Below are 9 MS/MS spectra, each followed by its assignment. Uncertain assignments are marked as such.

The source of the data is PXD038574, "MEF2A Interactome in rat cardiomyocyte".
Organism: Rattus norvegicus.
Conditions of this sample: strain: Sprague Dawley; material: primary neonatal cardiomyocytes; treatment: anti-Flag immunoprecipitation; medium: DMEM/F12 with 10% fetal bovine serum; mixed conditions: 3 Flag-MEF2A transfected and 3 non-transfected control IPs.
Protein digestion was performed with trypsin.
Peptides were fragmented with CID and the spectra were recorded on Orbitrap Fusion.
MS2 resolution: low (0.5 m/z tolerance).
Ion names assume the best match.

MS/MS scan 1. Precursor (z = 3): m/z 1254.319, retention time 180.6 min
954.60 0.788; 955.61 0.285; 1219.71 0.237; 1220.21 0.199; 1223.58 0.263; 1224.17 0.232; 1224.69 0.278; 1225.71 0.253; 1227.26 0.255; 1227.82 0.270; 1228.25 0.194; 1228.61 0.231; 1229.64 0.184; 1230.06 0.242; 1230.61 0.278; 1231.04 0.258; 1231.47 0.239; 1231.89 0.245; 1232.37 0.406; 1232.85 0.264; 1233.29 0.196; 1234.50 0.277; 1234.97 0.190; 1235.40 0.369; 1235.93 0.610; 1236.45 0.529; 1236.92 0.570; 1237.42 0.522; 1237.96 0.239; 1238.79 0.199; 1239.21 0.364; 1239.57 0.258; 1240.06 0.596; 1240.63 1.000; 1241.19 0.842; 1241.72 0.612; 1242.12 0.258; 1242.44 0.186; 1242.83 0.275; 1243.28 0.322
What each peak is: 954.60 y9+ | 1227.82 y12+ +SSV | 955.61 y9+ 13C
Candidate: (itraq8)-AATAPLLEAVDNLSAFASNPEFSSVPAQISPEGR - 0.60
Observed mass: 3759.935 Da

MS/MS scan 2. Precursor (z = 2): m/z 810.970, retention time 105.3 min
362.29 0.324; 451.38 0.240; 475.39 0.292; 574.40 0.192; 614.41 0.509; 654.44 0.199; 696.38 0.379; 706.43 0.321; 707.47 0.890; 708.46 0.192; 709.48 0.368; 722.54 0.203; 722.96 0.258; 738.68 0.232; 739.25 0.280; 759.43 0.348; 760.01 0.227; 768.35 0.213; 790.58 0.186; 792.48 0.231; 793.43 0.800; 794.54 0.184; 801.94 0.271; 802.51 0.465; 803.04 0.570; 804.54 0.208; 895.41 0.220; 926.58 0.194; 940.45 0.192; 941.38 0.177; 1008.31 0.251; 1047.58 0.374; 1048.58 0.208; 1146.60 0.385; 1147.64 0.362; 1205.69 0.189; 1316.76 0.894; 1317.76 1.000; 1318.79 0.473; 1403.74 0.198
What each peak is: 804.54 y6+ | 1047.58 y8+ +NE | 1146.60 y9+ +V | 362.29 b1+ +(itraq8)-G | 475.39 b2+ +I | 574.40 b3+ +V | 1205.69 b8+ | 801.94 parent-H2O++ | 1048.58 y8+ 13C
Candidate: (itraq8)-GIVNEQFLLQR - 0.99
PTMs: an iTRAQ 8-plex tag on the N-terminus
Calculated mass: 1619.9302 Da
Intensity explained: 18%
Observed mass: 1619.925 Da

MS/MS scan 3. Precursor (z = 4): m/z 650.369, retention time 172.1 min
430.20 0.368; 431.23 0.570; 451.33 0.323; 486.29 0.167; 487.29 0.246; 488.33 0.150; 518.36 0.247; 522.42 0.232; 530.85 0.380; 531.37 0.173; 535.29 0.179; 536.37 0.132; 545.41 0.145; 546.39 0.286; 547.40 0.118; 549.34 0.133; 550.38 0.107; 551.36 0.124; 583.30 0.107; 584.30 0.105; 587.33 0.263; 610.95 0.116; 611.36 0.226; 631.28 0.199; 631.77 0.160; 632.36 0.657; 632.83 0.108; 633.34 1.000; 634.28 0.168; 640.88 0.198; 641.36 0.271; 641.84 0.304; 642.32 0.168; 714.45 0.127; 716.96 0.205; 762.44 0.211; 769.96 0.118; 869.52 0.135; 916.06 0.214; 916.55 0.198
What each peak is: 451.33 y1+ +K(itraq8) | 522.42 y2+ +A | 769.96 y11++ | 869.52 y13++ +QA | 762.44 b5+ | 530.85 b8++ +VQA | 587.33 b9++ +L | 431.23 b2-H2O+ or b6++
Candidate: (itraq8)-SGELAVQALEQFATVVEAK(itraq8) - 0.90
PTMs: an iTRAQ 8-plex tag on the N-terminus and an iTRAQ 8-plex tag on K19
Calculated mass: 2597.4526 Da
Intensity explained: 24%
Observed mass: 2597.447 Da

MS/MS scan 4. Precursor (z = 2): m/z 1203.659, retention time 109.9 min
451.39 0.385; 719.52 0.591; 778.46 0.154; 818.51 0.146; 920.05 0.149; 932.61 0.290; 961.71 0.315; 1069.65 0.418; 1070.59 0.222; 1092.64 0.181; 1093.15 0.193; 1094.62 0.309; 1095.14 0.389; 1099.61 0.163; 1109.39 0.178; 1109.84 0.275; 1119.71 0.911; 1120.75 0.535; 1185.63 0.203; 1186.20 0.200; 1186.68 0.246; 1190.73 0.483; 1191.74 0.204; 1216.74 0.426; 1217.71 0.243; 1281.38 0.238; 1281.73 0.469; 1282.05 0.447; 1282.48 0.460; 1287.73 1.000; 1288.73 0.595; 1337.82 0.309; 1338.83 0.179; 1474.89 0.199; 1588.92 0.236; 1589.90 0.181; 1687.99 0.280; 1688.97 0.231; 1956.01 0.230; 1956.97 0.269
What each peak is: 451.39 y1+ +K(itraq8) | 1119.71 y7+ | 1190.73 y8+ +A | 1337.82 y9+ +F | 1474.89 y10+ +H | 1588.92 y11+ +N | 1687.99 y12+ +V | 719.52 b4+ | 818.51 b5+ +V | 932.61 b6+ +N | 1069.65 b7+ +H | 1216.74 b8+ +F | 1287.73 b9+ +A | 1956.01 b15+ | 920.05 b14-H2O++ | 1070.59 b7+ 13C | 1120.75 y7+ 13C | 1191.74 y8+ 13C | 1217.71 b8+ 13C | 1288.73 b9+ 13C | 1338.83 y9+ 13C | 1589.90 y11+ 13C | 1688.97 y12+ 13C | 1956.97 b15+ 13C
Candidate: (itraq8)-VSLDVNHFAPEELTVK(itraq8) - 0.90
PTMs: an iTRAQ 8-plex tag on the N-terminus and an iTRAQ 8-plex tag on K16
Calculated mass: 2405.3416 Da
Intensity explained: 66%
Observed mass: 2405.303 Da

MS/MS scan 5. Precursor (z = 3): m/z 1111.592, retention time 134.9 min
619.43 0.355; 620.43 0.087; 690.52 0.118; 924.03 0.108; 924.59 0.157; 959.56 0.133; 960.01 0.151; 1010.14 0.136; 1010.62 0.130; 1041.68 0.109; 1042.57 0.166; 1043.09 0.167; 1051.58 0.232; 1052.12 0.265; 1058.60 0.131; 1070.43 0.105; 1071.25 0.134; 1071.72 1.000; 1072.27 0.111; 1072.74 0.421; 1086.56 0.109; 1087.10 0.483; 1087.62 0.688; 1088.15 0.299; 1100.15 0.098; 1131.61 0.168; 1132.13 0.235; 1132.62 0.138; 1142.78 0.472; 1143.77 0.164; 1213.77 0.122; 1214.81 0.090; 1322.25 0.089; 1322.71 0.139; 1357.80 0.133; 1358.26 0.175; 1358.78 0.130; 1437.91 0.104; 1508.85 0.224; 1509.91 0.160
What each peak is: 619.43 y3+ +PAK(itraq8) | 690.52 y4+ +A | 1071.72 y9+ | 1142.78 y10+ +A | 1213.77 y11+ +A | 1437.91 b12+ | 1508.85 b13+ +A | 924.03 b17++ | 959.56 b18++ +A | 1010.14 b19++ +T | 1131.61 b22++ +TAA | 1322.71 b27++ | 1357.80 b28++ +A | 1051.58 b20-H2O++ | 1087.10 b21-H2O++ | 620.43 y3+ 13C | 1143.77 y10+ 13C | 1214.81 y11+ 13C | 1509.91 b13+ 13C
Candidate: (itraq8)-AFLADPSAFAAAAPVAAATTAAPAAAAAPAK(itraq8) - 0.60
Observed mass: 3331.754 Da

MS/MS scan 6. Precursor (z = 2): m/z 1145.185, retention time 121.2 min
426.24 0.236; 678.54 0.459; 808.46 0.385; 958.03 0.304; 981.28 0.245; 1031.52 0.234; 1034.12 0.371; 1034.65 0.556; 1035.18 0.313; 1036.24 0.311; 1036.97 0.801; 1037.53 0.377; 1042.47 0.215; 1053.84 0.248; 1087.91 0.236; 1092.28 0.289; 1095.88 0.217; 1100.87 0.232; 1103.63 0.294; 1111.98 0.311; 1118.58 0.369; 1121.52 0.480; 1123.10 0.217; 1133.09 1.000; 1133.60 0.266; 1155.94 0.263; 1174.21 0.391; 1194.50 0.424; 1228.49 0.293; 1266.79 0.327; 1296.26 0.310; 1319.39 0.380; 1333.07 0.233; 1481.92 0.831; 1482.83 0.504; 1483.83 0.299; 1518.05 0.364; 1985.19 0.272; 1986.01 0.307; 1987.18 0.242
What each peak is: 426.24 y4+ | 1481.92 y15+ | 958.03 y16++ +K(itraq8) | 808.46 b2+ +(itraq8)-AK(itraq8) | 1103.63 b5+ +PVV | 981.28 b14++ | 1482.83 y15+ 13C
Candidate: (itraq8)-AK(itraq8)PVVSFIAGITAPPGR - 0.90
PTMs: an iTRAQ 8-plex tag on the N-terminus and an iTRAQ 8-plex tag on K2
Calculated mass: 2288.3830 Da
Intensity explained: 19%
Observed mass: 2288.355 Da

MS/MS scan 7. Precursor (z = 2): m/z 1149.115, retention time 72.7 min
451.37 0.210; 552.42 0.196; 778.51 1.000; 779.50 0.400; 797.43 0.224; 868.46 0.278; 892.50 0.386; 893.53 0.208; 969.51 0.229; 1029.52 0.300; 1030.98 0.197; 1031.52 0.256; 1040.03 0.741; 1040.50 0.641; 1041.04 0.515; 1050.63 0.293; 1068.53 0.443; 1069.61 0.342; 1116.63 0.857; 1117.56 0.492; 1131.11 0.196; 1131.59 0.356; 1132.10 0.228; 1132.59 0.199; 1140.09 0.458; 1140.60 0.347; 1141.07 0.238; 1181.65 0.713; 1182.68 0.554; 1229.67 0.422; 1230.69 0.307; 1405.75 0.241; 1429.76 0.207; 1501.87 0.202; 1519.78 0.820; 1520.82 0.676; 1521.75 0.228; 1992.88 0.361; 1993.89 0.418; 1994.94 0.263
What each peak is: 451.37 y1+ +K(itraq8) | 552.42 y2+ +T | 778.51 y4+ +PE | 892.50 y5+ +N | 1029.52 y6+ +H | 1116.63 y7+ +S | 1229.67 y8+ +I | 1429.76 y10+ +TV | 797.43 b5+ | 868.46 b6+ +A | 969.51 b7+ +T | 1068.53 b8+ +V | 1181.65 b9+ +I | 1405.75 b11+ +SH | 1519.78 b12+ +N | 1050.63 b8-H2O+ | 1501.87 b12-H2O+ | 1140.09 parent-H2O++ | 779.50 y4+ 13C | 893.53 y5+ 13C | 1069.61 b8+ 13C | 1117.56 y7+ 13C | 1182.68 b9+ 13C | 1230.69 y8+ 13C | 1520.82 b12+ 13C
Candidate: (itraq8)-ASGNYATVISHNPETK(itraq8) - 0.99
PTMs: an iTRAQ 8-plex tag on the N-terminus and an iTRAQ 8-plex tag on K16
Calculated mass: 2296.2273 Da
Intensity explained: 67%
Observed mass: 2296.215 Da

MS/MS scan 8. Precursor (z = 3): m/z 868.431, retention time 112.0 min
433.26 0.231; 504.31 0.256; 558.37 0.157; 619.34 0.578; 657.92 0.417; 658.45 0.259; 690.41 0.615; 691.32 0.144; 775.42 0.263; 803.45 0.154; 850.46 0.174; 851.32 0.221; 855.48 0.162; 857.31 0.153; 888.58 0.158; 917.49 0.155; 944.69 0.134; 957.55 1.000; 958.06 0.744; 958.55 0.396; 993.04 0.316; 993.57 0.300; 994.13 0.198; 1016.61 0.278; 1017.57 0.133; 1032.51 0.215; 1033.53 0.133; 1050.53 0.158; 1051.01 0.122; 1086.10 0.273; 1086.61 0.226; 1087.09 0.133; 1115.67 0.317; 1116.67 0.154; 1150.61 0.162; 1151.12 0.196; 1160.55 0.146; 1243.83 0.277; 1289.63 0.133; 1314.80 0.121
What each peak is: 433.26 y3+ +EER | 504.31 y4+ +A | 619.34 y5+ +D | 690.41 y6+ +A | 803.45 y7+ +L | 917.49 y8+ +N | 1032.51 y9+ +D | 1160.55 y10+ +Q | 1289.63 y11+ +E | 775.42 b4+ | 888.58 b5+ +L | 1016.61 b6+ +Q | 1115.67 b7+ +V | 558.37 b7++ | 1243.83 b8+ +Q | 1314.80 b9+ +A | 657.92 b9++ | 957.55 b14++ | 993.04 b15++ +A | 1050.53 b16++ +D | 1086.10 b17++ +A | 1150.61 b18++ +E | 691.32 y6+ 13C | 1017.57 b6+ 13C | 1033.53 y9+ 13C | 1116.67 b7+ 13C
Candidate: (itraq8)-NDLQLQVQAEQDNLADAEER - 0.99
PTMs: an iTRAQ 8-plex tag on the N-terminus
Calculated mass: 2602.2778 Da
Intensity explained: 67%
Observed mass: 2602.271 Da

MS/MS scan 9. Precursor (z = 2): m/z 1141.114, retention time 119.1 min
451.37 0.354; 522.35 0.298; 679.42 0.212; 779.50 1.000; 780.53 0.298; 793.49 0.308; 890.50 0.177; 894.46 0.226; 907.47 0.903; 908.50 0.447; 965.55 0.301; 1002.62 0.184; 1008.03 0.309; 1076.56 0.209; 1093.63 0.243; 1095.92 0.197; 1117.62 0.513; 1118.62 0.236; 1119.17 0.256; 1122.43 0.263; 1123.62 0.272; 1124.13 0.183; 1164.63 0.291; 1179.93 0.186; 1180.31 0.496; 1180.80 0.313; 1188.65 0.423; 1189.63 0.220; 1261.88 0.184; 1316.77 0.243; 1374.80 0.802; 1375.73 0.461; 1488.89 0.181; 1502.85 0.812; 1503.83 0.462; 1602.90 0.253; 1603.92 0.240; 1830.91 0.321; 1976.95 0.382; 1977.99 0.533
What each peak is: 451.37 y1+ +K(itraq8) | 522.35 y2+ +A | 779.50 y4+ +WA | 894.46 y5+ +D | 965.55 y6+ +A | 1093.63 y7+ +Q | 1164.63 y8+ +A | 1374.80 y10+ +PL | 1488.89 y11+ +N | 1602.90 y12+ +N | 679.42 b3+ +(itraq8)-NFI | 793.49 b4+ +N | 907.47 b5+ +N | 1117.62 b7+ +PL | 1188.65 b8+ +A | 1316.77 b9+ +Q | 1502.85 b11+ +AD | 1830.91 b14+ +WAA | 1076.56 y7-NH3+ | 890.50 b5-NH3+ | 780.53 y4+ 13C | 908.50 b5+ 13C | 1118.62 b7+ 13C | 1189.63 b8+ 13C | 1375.73 y10+ 13C | 1503.83 b11+ 13C | 1603.92 y12+ 13C
Candidate: (itraq8)-NFINNPLAQADWAAK(itraq8) - 0.99
PTMs: an iTRAQ 8-plex tag on the N-terminus and an iTRAQ 8-plex tag on K15
Calculated mass: 2280.2476 Da
Intensity explained: 74%
Observed mass: 2280.213 Da